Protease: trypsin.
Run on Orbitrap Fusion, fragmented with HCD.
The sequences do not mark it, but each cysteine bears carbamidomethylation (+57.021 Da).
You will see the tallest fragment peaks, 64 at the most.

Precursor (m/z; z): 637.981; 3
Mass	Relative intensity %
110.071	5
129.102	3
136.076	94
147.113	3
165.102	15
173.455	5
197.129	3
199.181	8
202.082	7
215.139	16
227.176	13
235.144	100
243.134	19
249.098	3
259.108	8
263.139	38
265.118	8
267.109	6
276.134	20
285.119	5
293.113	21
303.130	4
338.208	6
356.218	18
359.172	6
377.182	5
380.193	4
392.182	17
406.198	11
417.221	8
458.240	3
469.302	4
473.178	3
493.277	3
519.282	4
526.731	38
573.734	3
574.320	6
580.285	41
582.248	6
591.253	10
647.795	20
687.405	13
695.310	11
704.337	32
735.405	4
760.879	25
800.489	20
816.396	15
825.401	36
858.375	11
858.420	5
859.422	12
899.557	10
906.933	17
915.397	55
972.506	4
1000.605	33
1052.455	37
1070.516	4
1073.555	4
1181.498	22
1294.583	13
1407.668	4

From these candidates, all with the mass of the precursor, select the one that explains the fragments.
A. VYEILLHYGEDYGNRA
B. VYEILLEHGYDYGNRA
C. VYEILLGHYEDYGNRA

B, namely VYEILLEHGYDYGNRA.

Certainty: near certain
Fragment matches: 417.22 (y(4)) | 580.29 (y(5) +Y) | 695.31 (y(6) +D) | 858.38 (y(7) +Y) | 915.40 (y(8) +G) | 1052.46 (y(9) +H) | 526.73 (y(9)^2+) | 1181.50 (y(10) +E) | 591.25 (y(10)^2+) | 1294.58 (y(11) +L) | 647.80 (y(11)^2+) | 1407.67 (y(12) +L) | 704.34 (y(12)^2+) | 760.88 (y(13)^2+ +I) | 825.40 (y(14)^2+ +E) | 906.93 (y(15)^2+ +Y) | 263.14 (b(2) +VY) | 392.18 (b(3) +E) | 582.25 (y(10)-H2O^2+) | 816.40 (y(14)-H2O^2+) | 235.14 (a(2)) | 199.18 (internal-IL-CO) | 215.14 (internal-EI-CO) | 227.18 (internal-IL) | 243.13 (internal-EI) | 249.10 (internal-EH-H2O) | 265.12 (internal-YE-CO) | 267.11 (internal-EH) | 293.11 (internal-YE) | 338.21 (internal-EIL-H2O) | 356.22 (internal-EIL) | 380.19 (internal-LEH) | 406.20 (internal-YEI) | 469.30 (internal-EILL) | 473.18 (internal-HGYD) | 493.28 (internal-LLEH) | 519.28 (internal-YEIL) | 110.07 (imm. H) | 136.08 (imm. Y)